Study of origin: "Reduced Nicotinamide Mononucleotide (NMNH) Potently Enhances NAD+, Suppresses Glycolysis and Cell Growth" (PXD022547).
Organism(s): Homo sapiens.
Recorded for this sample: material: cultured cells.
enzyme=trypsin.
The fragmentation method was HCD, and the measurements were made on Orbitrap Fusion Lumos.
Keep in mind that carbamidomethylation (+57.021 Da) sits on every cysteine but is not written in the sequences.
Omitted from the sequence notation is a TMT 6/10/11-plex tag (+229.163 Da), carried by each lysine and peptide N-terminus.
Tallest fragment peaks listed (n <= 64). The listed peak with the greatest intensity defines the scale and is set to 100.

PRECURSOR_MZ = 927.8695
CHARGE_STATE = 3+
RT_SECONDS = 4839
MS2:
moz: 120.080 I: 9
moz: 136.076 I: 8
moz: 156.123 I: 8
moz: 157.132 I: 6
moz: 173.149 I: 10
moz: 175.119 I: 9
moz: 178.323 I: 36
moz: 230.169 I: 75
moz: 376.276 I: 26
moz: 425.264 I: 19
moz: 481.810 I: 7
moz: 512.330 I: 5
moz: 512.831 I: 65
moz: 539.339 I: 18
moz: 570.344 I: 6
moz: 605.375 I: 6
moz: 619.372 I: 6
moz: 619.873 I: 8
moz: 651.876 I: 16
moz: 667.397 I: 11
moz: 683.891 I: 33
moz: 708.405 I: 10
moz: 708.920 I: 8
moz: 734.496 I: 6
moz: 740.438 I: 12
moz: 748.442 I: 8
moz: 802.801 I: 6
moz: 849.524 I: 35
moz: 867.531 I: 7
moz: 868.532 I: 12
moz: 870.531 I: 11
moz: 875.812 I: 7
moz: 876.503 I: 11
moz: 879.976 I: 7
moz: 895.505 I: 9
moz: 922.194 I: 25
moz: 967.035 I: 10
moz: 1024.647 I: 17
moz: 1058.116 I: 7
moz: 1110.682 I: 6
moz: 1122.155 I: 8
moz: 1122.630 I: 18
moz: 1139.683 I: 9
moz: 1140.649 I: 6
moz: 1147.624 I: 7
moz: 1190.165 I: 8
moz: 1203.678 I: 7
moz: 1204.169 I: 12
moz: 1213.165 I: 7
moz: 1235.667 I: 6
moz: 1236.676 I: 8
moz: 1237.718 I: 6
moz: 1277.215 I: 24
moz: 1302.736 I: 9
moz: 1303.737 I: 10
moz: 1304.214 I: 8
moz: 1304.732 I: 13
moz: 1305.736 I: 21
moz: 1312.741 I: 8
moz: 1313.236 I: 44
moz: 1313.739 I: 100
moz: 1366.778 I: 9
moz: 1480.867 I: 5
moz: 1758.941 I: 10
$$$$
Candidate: FKDIFQEIYDKQYK
Chance of being right: 99%
Formula: C121[13C]16H209N23[15N]4O33
Calculated mass: 2780.5924 Da
Precursor error: -2.1 ppm
Bonds covered: 11 of 13
Protein: Isocitrate dehydrogenase [NADP] cytoplasmic (IDH1, O75874)
Position in protein: 223-236
Measured neutral mass: 2780.587 Da
Assigned peaks: 120.080 (imm(F)) | 136.076 (imm(Y)) | 230.169 (cleaved tag) | 376.276 (y1) | 425.264 (b3++) | 481.810 (b4++) | 512.831 (y4++) | 539.339 (y2) | 570.344 (y5++) | 619.372 (b6++) | 619.873 (b6++ 13C) | 651.876 (y6++) | 667.397 (y3) | 683.891 (b7++) | 734.496 (b2) | 740.438 (b8++) | 849.524 (b3) | 922.194 (p-NH3+++) | 967.035 (y11++) | 1024.647 (y4) | 1058.116 (b11++) | 1139.683 (y5) | 1203.678 (b13++) | 1204.169 (b13++ 13C) | 1302.736 (y6) | 1303.737 (y6 13C) | 1304.732 (y6 13C2) | 1366.778 (b7)